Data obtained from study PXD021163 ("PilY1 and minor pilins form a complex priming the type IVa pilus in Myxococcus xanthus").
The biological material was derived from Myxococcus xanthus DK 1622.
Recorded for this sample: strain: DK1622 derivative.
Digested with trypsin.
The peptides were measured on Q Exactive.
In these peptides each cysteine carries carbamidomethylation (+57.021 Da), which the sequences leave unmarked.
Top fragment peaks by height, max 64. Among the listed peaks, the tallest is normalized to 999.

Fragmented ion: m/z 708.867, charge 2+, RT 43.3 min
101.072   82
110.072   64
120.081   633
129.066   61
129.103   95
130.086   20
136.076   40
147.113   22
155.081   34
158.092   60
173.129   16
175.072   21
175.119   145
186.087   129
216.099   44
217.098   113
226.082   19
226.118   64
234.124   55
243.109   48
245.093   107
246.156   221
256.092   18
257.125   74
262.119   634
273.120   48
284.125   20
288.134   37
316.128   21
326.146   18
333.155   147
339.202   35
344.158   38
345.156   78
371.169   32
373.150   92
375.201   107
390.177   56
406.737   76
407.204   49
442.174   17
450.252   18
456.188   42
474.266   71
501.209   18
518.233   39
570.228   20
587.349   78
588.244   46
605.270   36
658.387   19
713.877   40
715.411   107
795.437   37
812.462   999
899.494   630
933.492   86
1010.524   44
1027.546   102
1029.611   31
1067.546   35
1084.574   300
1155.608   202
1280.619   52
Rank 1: FNAGQSPGALVEAR (prob. 99%)
Molecular formula: C61H97N19O20; Intensity explained: 86%; Bonds covered: 12 of 13; Neutral mass: 1415.719 Da; Order taken from the database: F1-N2
Explained peaks: 812.462 is y8, 262.119 is b2, 120.081 is immonium F, 899.494 is y9, 1084.574 is y11, 246.156 is y2, 1155.608 is y12, 333.155 is b3, 175.119 is y1, 186.087 is internal NA, 715.411 is y7, 245.093 is b2-NH3, 375.201 is y3, 1027.546 is y10, 373.150 is b4-NH3, 101.072 is immonium Q, 587.349 is y5, 406.737 is y8++, 257.125 is internal AGQ, 474.266 is y4, 226.118 is internal PGA, 129.066 is internal AG, 158.092 is y1-NH3, 390.177 is b4, 234.124 is a2, 273.120 is internal GQS, 243.109 is internal NAG, 588.244 is b6-NH3, 1010.524 is y10-NH3, 216.099 is internal QS, 518.233 is b5, 344.158 is internal AGQS, 795.437 is y8-NH3, 605.270 is b6, 1067.546 is y11-NH3, 339.202 is internal PGAL, 155.081 is internal PG, 371.169 is internal NAGQ, 316.128 is b3-NH3, 658.387 is y6, 501.209 is b5-NH3, 450.252 is y9++